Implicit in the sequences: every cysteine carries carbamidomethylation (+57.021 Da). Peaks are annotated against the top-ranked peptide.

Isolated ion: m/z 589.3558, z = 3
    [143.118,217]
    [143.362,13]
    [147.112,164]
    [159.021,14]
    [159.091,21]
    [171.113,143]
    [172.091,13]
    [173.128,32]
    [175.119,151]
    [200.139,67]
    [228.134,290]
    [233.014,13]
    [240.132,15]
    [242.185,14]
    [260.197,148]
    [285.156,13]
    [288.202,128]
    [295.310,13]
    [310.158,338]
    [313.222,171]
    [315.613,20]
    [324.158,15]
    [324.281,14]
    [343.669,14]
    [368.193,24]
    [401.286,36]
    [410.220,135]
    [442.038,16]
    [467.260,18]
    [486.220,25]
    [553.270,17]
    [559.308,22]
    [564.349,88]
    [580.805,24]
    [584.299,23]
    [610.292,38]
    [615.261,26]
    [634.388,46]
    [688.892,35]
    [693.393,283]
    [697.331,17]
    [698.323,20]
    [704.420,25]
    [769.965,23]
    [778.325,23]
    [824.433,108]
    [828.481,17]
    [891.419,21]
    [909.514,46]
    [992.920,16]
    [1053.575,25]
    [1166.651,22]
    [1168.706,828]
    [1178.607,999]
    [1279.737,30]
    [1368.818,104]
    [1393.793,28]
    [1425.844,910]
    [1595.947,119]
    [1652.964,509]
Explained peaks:
- 147.112: y1 +K
- 260.197: y2 +I
- 1168.706: y11
- 634.388: y12(2+) +V
- 1368.818: y13 +T
- 1425.844: y14 +G
- 769.965: y15(2+) +I
- 1595.947: y16 +G
- 1652.964: y17 +G
- 171.113: b2 +IG
- 228.134: b3 +G
- 242.185: y2-18
- 704.420: y14-18(2+)
- 143.118: a2
- 200.139: a3
- 285.156: internal GGIG
ID: IGGIGTVPVGRVETGIIK, probability 0.99
Modifications: none
Formula: C79H140N22O23
Mass error: -0.3 ppm
Intensity explained: 53%
Cleavages seen: 9 of 17
Protein's organism: Caenorhabditis elegans
Observed mass: 1765.046 Da
Residues whose order the peaks leave open: P8-I16

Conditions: This one is from Caenorhabditis elegans. Recorded for this sample: material: whole worm lysate, RNA bait pulldown; time: gravid adult; medium: NGM plates with E. coli HB101. Peptides were generated by digestion with trypsin. For these measurements the instrument was Q Exactive. The peak lists were processed by MaxQuant, which moves fragments of known charge to their 1+ m/z.